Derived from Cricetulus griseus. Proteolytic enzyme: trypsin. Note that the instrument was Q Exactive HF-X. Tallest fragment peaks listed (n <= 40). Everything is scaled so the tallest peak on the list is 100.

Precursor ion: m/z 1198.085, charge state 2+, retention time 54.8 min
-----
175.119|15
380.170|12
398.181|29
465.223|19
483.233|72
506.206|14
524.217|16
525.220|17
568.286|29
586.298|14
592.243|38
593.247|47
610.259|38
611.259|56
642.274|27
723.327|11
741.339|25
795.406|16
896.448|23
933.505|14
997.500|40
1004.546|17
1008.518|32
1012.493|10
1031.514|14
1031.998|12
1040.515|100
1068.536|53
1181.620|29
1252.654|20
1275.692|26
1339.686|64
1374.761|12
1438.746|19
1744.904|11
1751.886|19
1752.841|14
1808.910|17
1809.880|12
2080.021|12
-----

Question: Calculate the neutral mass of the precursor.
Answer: The expression (m/z − 1.00728) × 2 evaluates to 2394.155 Da.

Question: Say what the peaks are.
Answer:
175.119,y1 +R
795.406,y7
896.448,y8 +T
997.500,y9 +T
1068.536,y10 +A
1181.620,y11 +L
1252.654,y12 +A
1339.686,y13 +S
1438.746,y14 +V
1751.886,y17 +PTN(deam)
1808.910,y18 +G
2080.021,y21 +PSS
1040.515,y21^2
741.339,b8
933.505,y9-64
1275.692,y13-64
1374.761,y14-64
1744.904,y18-64
1008.518,y21-64^2
1031.514,y21-18^2
1031.998,y21-17^2
723.327,b8-18

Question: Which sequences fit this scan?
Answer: ESVPSSGPTN(deam)VSALATTSSSM(ox)LVR
Chance of being right: 95%
Alternative assignments: none